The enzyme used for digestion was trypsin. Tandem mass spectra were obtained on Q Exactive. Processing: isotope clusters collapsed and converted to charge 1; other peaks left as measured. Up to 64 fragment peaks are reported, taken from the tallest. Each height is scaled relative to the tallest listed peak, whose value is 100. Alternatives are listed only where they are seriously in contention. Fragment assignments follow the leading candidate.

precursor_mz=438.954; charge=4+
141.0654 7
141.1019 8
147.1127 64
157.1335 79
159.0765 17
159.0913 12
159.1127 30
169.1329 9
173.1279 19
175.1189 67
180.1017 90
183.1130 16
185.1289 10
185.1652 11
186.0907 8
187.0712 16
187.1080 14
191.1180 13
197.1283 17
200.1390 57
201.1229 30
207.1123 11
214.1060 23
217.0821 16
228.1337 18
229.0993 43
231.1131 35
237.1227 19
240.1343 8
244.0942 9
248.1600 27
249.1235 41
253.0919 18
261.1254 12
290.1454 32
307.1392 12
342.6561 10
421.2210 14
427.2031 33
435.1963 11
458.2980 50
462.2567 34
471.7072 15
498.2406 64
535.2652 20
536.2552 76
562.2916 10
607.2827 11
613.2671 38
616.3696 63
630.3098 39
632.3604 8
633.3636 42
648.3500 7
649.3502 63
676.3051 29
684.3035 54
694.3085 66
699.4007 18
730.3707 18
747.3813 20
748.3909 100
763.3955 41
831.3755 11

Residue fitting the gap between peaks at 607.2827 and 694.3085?
Gap of 87.0258 observed, consistent with residue mass 87.0320 for serine (S).

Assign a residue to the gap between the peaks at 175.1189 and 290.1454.
Peak-to-peak difference 115.0265; matches aspartate (D), residue mass 115.0269.

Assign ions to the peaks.
175.1189  y_1
694.3085  b_6
498.2406  y_4
684.3035  y_6
613.2671  y_5
427.2031  y_3
290.1454  y_2
676.3051  b_6-H2O
214.1060  y_3++
237.1227  a_2
471.7072  y_8-H2O++
421.2210  b_3
307.1392  y_5++
435.1963  YRN[Deamidated] internal
831.3755  y_7
607.2827  b_5
342.6561  y_6++

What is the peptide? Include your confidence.
TYRN[Deamidated]ASVEFADAHDR (confidence 95%)

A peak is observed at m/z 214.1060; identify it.
The signal at m/z 214.1060 corresponds to y_3++, namely the last 3 residues (HDR), charge 2+.

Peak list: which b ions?
b3, b5 and b6.

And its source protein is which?
Acetyl-CoA carboxylase (pod-2, H2L0M0), residues 2033 to 2047.

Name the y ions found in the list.
y1, y2, y3, y4, y5, y6 and y7.